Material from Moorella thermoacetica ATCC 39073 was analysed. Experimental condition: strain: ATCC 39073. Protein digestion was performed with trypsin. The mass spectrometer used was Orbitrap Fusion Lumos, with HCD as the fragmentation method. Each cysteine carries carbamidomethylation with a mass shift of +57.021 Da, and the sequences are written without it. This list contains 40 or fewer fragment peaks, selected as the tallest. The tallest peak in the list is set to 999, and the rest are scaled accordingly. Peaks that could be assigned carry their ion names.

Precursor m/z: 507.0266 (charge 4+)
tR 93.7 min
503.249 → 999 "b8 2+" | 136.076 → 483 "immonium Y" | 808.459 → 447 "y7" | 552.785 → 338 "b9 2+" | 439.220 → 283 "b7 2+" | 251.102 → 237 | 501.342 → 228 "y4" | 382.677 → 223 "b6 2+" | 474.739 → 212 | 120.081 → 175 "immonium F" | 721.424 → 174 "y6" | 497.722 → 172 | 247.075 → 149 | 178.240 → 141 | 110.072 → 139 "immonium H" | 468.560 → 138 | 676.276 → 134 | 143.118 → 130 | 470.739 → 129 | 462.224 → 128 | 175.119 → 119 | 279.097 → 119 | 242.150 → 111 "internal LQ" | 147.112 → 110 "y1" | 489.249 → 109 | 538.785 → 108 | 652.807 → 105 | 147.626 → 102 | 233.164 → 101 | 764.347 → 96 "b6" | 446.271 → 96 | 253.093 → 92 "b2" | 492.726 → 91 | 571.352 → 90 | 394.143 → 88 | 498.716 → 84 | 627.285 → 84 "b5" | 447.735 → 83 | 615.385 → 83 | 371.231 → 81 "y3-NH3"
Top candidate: HDFLNHLQVISGYLQLK, 99%
Modified residues: none
Molecular formula: C94H145N25O25
Calculated mass: 2024.0843 Da
Mass error: -3.5 ppm
Matched intensity: 58%
Cleavages seen: 10 of 16
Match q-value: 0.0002
Observed mass: 2024.077 Da
Residues the ladder does not order: H1-D2, F3-N5, G12-Y13, L14-L16